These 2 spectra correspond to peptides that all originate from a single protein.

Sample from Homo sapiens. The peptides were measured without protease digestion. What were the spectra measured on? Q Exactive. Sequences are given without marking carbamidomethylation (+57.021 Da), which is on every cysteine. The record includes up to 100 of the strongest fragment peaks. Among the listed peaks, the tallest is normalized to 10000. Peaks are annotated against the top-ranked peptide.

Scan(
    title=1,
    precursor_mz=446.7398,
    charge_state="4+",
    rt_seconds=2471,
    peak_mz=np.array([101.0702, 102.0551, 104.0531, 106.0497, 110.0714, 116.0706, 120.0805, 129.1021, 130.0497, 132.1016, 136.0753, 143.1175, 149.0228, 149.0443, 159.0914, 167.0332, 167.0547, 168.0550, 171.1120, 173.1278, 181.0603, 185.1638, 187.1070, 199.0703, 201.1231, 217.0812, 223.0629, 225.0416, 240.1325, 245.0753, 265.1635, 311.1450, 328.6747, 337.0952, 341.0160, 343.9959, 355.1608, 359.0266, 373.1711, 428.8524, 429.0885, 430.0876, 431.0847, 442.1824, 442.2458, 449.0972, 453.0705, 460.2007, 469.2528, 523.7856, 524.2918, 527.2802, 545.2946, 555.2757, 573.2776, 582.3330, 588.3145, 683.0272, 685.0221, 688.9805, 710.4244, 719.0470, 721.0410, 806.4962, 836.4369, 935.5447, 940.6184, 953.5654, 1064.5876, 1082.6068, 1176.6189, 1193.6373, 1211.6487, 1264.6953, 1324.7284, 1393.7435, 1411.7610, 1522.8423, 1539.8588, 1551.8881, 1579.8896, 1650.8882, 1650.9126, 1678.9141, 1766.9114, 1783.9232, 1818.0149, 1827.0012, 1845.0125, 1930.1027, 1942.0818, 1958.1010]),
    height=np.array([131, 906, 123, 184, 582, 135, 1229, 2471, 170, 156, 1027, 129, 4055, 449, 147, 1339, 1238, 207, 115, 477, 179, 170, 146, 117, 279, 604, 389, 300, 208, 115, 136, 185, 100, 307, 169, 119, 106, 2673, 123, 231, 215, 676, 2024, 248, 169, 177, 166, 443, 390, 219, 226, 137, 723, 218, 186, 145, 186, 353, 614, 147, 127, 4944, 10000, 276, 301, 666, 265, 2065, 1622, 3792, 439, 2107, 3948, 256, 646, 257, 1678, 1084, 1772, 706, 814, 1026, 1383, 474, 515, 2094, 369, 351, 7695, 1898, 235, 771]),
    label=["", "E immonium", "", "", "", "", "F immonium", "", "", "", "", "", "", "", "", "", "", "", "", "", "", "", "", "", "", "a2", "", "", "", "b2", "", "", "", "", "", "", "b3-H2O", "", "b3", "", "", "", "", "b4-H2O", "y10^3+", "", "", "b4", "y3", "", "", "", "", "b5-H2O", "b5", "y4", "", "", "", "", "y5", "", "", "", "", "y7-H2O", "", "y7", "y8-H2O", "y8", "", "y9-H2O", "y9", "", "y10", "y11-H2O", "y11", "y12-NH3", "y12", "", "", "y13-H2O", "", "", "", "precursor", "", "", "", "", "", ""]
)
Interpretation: DEKSLEESRKIFRF (confident, 99%)

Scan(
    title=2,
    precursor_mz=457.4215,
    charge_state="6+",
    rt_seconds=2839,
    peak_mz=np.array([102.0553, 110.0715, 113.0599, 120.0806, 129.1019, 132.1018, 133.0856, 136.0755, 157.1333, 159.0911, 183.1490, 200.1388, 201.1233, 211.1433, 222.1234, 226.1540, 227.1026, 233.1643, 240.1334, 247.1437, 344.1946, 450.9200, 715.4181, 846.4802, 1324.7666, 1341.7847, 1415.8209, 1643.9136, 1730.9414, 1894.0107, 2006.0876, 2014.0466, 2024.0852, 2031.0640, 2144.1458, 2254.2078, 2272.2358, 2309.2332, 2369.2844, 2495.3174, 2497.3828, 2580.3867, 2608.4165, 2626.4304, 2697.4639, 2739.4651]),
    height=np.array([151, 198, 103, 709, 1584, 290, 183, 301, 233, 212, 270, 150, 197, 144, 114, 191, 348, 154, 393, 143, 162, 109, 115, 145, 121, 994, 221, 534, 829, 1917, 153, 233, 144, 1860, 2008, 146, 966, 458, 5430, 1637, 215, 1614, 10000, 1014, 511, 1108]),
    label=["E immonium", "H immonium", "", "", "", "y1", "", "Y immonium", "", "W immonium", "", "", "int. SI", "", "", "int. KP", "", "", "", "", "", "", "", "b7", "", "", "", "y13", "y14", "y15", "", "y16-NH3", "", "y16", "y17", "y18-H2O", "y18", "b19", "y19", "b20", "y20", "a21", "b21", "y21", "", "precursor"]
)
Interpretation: [+42.0106]-AEKPKLHYSNIRGRMESIRWLL (confident, 99%)

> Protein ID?
Glutathione S-transferase A2 (GSTA2, P09210).

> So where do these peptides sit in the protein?
AEKPKLHYSNIRGRMESIRWLL (2-23), DEKSLEESRKIFRF (209-222).

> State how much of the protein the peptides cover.
36 out of 222 residues (16%).